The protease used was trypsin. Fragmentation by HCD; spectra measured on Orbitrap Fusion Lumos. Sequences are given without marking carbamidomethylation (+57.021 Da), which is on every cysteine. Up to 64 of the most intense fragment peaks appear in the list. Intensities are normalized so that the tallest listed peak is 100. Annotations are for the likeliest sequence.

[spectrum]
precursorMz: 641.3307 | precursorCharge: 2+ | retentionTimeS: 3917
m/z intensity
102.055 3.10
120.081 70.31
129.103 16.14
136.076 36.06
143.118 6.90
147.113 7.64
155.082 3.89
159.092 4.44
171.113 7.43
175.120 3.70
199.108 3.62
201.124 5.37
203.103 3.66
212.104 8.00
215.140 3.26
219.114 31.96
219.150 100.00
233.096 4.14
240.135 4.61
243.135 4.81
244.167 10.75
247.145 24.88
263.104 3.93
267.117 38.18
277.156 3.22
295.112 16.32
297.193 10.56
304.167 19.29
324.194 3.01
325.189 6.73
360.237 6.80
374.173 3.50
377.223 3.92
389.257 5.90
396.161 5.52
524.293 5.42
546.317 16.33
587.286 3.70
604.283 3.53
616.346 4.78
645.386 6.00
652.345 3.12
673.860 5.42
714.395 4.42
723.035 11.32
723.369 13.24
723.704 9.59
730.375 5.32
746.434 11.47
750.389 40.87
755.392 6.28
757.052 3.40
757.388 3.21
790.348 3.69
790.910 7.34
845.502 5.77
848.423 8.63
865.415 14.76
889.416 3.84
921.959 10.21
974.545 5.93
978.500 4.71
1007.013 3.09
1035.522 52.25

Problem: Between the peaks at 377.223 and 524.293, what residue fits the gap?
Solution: Observed 147.070, residue mass 147.068, matched to phenylalanine (F).

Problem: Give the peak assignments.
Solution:
147.113 y1
377.223 y3
524.293 y4
750.389 y6
865.415 y7
978.500 y8
1035.522 y9
247.145 b2
304.167 b3
129.103 y1-H2O
219.150 a2
143.118 internal GL-CO
171.113 internal GL
374.173 internal PEF
604.283 internal PEFMV
102.055 Imm-E
120.081 Imm-F

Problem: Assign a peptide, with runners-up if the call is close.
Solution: FVGLDPEFMVK [high]

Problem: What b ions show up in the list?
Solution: b2 and b3.

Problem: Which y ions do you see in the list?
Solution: y1, y3, y4, y6, y7, y8 and y9.

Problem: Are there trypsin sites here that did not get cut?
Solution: It has none.

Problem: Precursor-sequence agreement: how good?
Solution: The expected m/z is 641.3310, making the error -0.5 ppm.